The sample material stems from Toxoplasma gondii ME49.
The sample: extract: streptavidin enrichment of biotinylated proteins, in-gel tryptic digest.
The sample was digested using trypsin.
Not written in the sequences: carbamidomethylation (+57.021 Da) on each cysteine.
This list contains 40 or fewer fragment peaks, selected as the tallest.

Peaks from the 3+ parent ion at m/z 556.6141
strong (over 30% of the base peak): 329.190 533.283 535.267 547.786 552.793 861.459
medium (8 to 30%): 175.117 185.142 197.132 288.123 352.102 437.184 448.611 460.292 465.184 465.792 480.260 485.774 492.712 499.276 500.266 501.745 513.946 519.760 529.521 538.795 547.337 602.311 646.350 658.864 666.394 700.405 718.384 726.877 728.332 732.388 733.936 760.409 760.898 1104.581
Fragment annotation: 175.12 y1 +R | 329.19 y3 +GP | 533.28 y5 +GF | 760.41 y7 +NL | 861.46 y8 +T | 1104.58 y10 +DK | 552.79 y10²⁺ | 658.86 y12²⁺ +LV | 732.39 y13²⁺ +M[+15.9949] | 760.90 y14²⁺ +G | 352.10 b3 +M[+15.9949]GM[+15.9949] | 465.18 b4 +L
Top hit: M[+15.9949]GM[+15.9949]LVDKTNLGFGPR, probability 99%
Monoisotopic mass: 1666.8171 Da
Mass error: +2.0 ppm
Share of listed intensity explained: 37%
Backbone bonds with an ion: 10 of 14
Observed mass: 1666.820 Da
Order not shown by the fragments: D6-K7, N9-L10, G11-F12, G13-P14